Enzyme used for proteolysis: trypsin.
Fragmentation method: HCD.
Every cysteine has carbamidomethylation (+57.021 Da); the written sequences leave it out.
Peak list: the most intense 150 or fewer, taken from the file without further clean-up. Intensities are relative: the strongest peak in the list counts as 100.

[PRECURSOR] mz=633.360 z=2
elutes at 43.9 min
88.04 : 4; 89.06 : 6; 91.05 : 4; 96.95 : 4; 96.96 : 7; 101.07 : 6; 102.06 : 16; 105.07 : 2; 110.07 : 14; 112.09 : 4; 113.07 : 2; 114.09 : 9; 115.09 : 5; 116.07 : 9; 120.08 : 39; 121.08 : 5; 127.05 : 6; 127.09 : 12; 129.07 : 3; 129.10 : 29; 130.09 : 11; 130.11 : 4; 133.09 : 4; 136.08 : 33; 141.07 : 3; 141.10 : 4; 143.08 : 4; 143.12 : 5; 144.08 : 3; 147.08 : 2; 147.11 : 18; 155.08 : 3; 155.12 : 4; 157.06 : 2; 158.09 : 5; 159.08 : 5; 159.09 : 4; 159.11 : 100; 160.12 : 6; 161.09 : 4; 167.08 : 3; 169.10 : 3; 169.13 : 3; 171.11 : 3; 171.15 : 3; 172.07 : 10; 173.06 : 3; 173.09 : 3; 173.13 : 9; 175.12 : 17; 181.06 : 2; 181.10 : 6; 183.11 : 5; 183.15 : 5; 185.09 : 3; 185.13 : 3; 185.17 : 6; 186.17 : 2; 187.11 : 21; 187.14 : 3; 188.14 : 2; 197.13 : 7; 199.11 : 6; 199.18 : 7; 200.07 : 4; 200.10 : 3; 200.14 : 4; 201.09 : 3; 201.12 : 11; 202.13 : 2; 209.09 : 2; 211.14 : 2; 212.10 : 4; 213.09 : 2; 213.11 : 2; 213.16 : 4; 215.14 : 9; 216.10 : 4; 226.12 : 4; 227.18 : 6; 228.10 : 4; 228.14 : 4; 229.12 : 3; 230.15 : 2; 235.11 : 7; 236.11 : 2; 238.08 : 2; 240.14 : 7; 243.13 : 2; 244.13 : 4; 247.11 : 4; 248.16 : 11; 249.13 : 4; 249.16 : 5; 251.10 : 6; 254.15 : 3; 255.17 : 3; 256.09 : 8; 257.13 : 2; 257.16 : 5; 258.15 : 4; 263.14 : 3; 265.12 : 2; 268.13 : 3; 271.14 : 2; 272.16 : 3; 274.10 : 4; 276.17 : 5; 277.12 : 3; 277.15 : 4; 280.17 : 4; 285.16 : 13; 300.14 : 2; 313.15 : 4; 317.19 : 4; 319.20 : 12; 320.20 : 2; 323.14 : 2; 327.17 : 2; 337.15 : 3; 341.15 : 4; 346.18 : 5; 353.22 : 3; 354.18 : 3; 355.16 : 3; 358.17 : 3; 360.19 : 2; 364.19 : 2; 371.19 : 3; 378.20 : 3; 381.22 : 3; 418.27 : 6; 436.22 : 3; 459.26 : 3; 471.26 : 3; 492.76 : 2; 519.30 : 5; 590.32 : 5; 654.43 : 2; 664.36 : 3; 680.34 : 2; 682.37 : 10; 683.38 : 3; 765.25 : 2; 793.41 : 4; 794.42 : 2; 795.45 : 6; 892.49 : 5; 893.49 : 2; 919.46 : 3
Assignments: 147.11 is y1 +K; 248.16 is y2 +T; 319.20 is y3 +A; 418.27 is y4 +V; 682.37 is y6 +YT; 187.11 is b2 +SV; 244.13 is b3 +G; 358.17 is b4 +N; 471.26 is b5 +L; 129.10 is y1-H2O; 130.09 is y1-NH3; 230.15 is y2-H2O; 169.10 is b2-H2O; 226.12 is b3-H2O; 341.15 is b4-NH3; 159.11 is a2; 254.15 is int. TVA-H2O; 271.14 is int. VGN; 272.16 is int. TVA; 285.16 is int. GNL; 346.18 is int. YTV-H2O; 360.19 is int. IYT-H2O; 364.19 is int. YTV; 378.20 is int. IYT; 136.08 is imm Y; 130.11 is y1-H2O+i; 160.12 is a2+i; 320.20 is y3+i; 683.38 is y6+i
Assignment: SVGNLIYTVATK
Confidence: 0.98
Also possible: none in contention
Matched intensity: 36%; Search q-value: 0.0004; Order not fixed by the main ion series: S1-V2, Y7-T8